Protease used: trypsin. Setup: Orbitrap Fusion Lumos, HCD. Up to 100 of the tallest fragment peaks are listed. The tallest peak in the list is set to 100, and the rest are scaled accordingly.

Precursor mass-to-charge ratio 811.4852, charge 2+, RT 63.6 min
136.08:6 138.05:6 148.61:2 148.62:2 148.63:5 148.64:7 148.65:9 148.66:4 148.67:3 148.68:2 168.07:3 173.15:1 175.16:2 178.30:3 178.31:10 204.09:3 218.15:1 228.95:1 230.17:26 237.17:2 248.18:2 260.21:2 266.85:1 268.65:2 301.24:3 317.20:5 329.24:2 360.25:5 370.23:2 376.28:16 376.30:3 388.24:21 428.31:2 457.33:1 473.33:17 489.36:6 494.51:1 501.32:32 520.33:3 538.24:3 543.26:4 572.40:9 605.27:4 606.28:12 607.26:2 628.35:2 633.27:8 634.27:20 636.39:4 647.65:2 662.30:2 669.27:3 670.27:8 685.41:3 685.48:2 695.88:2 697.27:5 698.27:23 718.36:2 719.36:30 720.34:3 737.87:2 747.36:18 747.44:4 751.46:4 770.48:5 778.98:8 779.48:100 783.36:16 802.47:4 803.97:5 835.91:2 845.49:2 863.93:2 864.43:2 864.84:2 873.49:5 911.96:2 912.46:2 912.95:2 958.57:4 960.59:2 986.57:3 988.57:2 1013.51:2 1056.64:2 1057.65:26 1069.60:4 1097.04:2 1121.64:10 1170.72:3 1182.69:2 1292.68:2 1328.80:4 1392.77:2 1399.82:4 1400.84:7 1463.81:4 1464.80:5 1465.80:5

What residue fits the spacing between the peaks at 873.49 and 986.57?
The spacing of 113.08 matches leucine or isoleucine (L/I), whose residue mass is 113.08.

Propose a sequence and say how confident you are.
1. [+229.1629]-SALPSSTIM[+15.9949]IK[+229.1629] - 0.99

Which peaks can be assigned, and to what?
y(1)	376.28
y(2)	489.36
y(3)	636.39
y(8)	1121.64
b(1)	317.20
b(2)	388.24
b(3)	501.32
b(5)	685.41
b(7)	873.49
b(8)	986.57
y(3)-64	572.40
y(4)-64	685.48
y(7)-64	960.59
y(8)-64	1057.65
b(2)-18	370.23
b(9)-64	1069.60
b(10)-64	1182.69
a(2)	360.25
a(3)	473.33
a(7)	845.49
a(8)	958.57
parent-64(2+)	779.48
cleaved tag	230.17

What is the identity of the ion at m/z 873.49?
The ion b(7) accounts for m/z 873.49: the first 7 residues (SALPSST), charge 1+.

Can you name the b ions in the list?
b1, b2, b3, b5, b7 and b8.

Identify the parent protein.
ATP-dependent Clp protease proteolytic subunit-related protein 4, chloroplastic (CLPR4, Q8LB10), residues 207 to 217.